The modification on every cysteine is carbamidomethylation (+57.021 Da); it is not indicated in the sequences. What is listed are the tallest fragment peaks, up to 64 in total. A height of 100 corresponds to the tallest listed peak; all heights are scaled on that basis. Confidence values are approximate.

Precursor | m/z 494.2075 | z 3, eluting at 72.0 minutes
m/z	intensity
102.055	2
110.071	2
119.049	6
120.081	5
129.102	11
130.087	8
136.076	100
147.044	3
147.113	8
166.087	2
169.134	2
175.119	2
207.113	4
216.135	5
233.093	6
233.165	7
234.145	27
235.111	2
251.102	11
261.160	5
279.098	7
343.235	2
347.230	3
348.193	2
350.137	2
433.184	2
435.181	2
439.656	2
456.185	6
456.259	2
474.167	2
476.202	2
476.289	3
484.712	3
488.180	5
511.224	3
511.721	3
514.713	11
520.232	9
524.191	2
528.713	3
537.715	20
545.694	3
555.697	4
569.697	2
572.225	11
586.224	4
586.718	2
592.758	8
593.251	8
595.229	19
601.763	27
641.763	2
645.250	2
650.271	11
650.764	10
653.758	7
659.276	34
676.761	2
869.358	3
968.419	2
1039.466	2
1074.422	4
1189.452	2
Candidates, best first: {"YDYAVAEQCPVK, carrying a calcium ion in place of two protons (+37.947 Da) at an undetermined site": "probable"}
From protein: Cytochrome b-c1 complex subunit 2, mitochondrial (QCR2, P07257)
Location: 129-140
Neutral mass: 1479.601 Da
Labelled peaks: y1-H2O (129.10); y1-NH3 (130.09); immonium Y (136.08); y1 (147.11); a2 (251.10); b2 (279.10); y3 (343.24); int(DYA) (350.14); y7++ (435.18); y8-NH3++ (476.20); y8++ (484.71); y9-H2O++ (511.22); y9-NH3++ (511.72); y9++ (520.23); y10-H2O++ (592.76); y10-NH3++ (593.25); y10++ (601.76); y11-H2O++ (650.27); y11-NH3++ (650.76); y11++ (659.28); y7 (869.36); y8 (968.42); y9 (1039.47)

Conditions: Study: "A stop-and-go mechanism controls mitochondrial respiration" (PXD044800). Sample source (organism): Saccharomyces cerevisiae. Experimental condition: material: mitochondria. The protease here was trypsin. Instrument = Orbitrap Exploris 480.